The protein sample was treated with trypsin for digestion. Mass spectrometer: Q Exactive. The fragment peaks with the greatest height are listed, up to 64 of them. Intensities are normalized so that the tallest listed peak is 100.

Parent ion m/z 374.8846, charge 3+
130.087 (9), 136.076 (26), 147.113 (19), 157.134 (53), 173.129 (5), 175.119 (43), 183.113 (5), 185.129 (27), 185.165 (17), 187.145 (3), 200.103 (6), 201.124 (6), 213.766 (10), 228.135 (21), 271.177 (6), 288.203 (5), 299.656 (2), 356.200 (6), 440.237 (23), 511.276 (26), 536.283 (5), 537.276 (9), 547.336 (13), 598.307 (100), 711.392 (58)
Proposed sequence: LAAGVLSAGHAR
Estimated confidence: 99%
Mass error: +1.3 ppm | Matched intensity: 76% | Cleavages seen: 6 of 11 | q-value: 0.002 | Measured neutral mass: 1121.632 Da
Matched peaks: 598.307: y6+, 711.392: y7+, 157.134: a2+, 175.119: y1+, 185.129: b2+, 511.276: y5+, 440.237: y4+, 228.135: int(AGV), 201.124: int(LS), 200.103: int(AAG), 356.200: y7++, 173.129: int(LS-CO), 183.113: int(LS-H2O), 299.656: y6++